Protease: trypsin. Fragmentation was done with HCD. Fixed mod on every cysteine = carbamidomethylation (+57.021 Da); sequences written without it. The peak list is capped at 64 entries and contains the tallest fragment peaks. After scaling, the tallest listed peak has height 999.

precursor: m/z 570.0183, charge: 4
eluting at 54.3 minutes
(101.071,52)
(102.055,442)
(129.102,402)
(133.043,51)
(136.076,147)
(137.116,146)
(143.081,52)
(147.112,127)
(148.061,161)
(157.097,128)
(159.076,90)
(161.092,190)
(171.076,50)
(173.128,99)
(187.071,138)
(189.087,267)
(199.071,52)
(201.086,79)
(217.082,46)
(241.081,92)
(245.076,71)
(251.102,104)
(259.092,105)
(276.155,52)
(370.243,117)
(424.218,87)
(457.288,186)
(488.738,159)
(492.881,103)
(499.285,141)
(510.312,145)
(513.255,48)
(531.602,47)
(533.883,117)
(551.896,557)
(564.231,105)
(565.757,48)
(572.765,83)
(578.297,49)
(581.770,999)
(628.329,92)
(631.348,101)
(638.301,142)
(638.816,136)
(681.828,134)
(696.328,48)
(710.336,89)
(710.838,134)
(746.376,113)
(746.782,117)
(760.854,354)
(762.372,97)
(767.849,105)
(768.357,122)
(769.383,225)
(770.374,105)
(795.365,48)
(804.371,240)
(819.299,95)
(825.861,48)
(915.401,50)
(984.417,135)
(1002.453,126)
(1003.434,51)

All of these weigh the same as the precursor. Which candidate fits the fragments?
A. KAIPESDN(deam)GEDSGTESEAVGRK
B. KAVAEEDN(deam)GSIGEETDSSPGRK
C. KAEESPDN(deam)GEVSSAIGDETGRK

Candidate B, KAVAEEDN(deam)GSIGEETDSSPGRK.

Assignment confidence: very high, 99%
Peak labels: Imm-E (102.06); y1-H2O (129.10); y1 (147.11); b4 (370.24); y8++ (424.22); y4 (457.29); y9++ (488.74); b5 (499.29); precursor-NH3++++ (565.76); y11-H2O++ (572.77); y11++ (581.77); b6 (628.33); y6 (631.35); y12++ (638.30); y13++ (681.83); y14++ (710.34); y14++ iso1 (710.84); y7 (746.38); y15++ (767.85); y15++ iso1 (768.36); b9 (915.40); b10-H2O (984.42)